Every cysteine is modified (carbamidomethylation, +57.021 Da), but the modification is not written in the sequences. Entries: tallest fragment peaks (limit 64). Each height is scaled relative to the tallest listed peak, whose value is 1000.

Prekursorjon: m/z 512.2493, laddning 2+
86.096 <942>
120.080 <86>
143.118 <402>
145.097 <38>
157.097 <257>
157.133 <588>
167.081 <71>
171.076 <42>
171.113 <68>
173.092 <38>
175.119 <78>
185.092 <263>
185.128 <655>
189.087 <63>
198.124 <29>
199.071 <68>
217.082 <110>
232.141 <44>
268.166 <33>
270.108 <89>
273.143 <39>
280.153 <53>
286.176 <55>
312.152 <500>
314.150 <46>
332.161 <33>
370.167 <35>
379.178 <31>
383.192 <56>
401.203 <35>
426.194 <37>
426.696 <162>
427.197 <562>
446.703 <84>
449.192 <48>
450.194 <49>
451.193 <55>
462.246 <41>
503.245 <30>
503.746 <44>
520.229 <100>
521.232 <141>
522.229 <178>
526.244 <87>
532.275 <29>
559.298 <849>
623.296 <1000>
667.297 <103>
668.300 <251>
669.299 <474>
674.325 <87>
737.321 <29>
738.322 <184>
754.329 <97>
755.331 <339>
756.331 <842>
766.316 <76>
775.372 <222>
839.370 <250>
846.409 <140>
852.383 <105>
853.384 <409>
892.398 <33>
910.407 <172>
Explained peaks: 175.119 [y1]; 232.141 [y2]; 379.178 [y3]; 526.244 [y4]; 623.296 [y5]; 312.152 [y5(2+)]; 738.322 [y6]; 839.370 [y7]; 910.407 [y8]; 185.128 [b2]; 286.176 [b3]; 401.203 [b4]; 462.246 [y4-CH4SO]; 559.298 [y5-CH4SO]; 280.153 [y5-CH4SO(2+)]; 674.325 [y6-CH4SO]; 775.372 [y7-CH4SO]; 846.409 [y8-CH4SO]; 892.398 [y8-H2O]; 446.703 [y8-H2O(2+)]; 268.166 [b3-H2O]; 383.192 [b4-H2O]; 157.133 [a2]; 503.245 [p-H2O(2+)]; 145.097 [internal AT-CO]; 173.092 [internal AT]; 189.087 [internal TD-CO]; 199.071 [internal TD-H2O]; 217.082 [internal TD]; 86.096 [immonium L/I]; 120.080 [immonium F]
Call: IATDPFM(ox)GR
P(correct): 99%
Mods: oxidation on M7; Monoisotopic mass: 1022.4855 Da; Error: -1.4 ppm; Bonds covered: 8 of 8; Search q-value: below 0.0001; Source protein: Elongation factor G (fusA, A0A0S3UJJ2); Organism: Prevotella intermedia
Another precursor seems to contribute: GLPSFACNR [z=2] - 171.113 [b2]; 449.192 [y3]; 520.229 [y4]; 667.297 [y5]; 754.329 [y6]

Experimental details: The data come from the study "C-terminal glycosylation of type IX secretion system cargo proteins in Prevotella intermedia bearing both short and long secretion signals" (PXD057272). Species of origin: Prevotella intermedia ATCC 25611 = DSM 20706. Sample details: strain: ATCC 25611; medium: brain-heart infusion and tryptic soy broth with hemin, vitamin K and cysteine; time: 24 h growth. Proteolysis was carried out with trypsin. Acquired on Orbitrap Fusion Lumos.